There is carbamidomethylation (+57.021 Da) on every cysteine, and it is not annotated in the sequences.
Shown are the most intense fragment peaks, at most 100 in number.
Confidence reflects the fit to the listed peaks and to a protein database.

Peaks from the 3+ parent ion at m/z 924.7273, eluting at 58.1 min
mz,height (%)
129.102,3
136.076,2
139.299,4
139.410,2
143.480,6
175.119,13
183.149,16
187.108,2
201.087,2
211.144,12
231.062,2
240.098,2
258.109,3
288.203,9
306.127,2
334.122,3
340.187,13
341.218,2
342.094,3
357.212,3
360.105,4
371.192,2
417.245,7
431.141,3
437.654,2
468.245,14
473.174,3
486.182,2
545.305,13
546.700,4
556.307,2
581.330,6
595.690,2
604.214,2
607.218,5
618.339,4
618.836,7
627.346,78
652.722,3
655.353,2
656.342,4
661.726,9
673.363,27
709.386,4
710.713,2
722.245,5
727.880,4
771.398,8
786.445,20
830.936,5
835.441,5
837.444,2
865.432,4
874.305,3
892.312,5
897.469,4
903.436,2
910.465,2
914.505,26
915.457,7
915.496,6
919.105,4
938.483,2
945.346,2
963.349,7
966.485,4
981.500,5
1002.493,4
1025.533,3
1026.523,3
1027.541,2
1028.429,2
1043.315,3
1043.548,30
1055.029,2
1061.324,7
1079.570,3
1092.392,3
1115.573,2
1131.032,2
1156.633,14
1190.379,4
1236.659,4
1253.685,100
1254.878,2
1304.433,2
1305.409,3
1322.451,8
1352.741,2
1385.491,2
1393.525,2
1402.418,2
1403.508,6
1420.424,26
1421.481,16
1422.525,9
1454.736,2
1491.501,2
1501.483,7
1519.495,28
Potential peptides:
- M(ox)WSGEDS(ph)TAEDDVPLEQIQQEIR	medium, 80%
- M(ox)WSGEDST(ph)AEDDVPLEQIQQEIR	very low, 15%
Precursor neutral mass: 2771.160 Da
Labelled peaks for the first candidate:
175.119 y1
288.203 y2
417.245 y3
545.305 y4
673.363 y5
786.445 y6
914.505 y7
1043.548 y8
1156.633 y9
1253.685 y10
627.346 y10^2
334.122 b2
607.218 b5
722.245 b6
1061.324 b9
1190.379 b10
1305.409 b11
1420.424 b12
1519.495 b13
655.353 y5-H2O
656.342 y5-NH3
1025.533 y8-H2O
1026.523 y8-NH3
1236.659 y10-NH3
618.339 y10-H2O^2
618.836 y10-NH3^2
892.312 b8-H3PO4
963.349 b9-H3PO4
1043.315 b9-H2O
1092.392 b10-H3PO4
1322.451 b12-H3PO4
1402.418 b12-H2O
1501.483 b13-H2O
306.127 a2
1491.501 a13
183.149 internal PL-CO
201.087 internal AE
211.144 internal PL
231.062 internal DD
240.098 internal EQ-H2O
258.109 internal EQ
340.187 internal PLE
342.094 internal EDD-H2O
360.105 internal EDD
371.192 internal LEQ
431.141 internal AEDD
468.245 internal PLEQ
581.330 internal PLEQI
709.386 internal PLEQIQ

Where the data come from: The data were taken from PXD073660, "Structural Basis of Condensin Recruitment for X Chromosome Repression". The origin of the sample is Caenorhabditis elegans. Conditions of this sample: treatment: BS3 cross-linking; dose: 0.5 mM BS3; extract: in-gel trypsin digest of cross-linked bands. The digesting enzyme was trypsin. MS used: Orbitrap Ascend.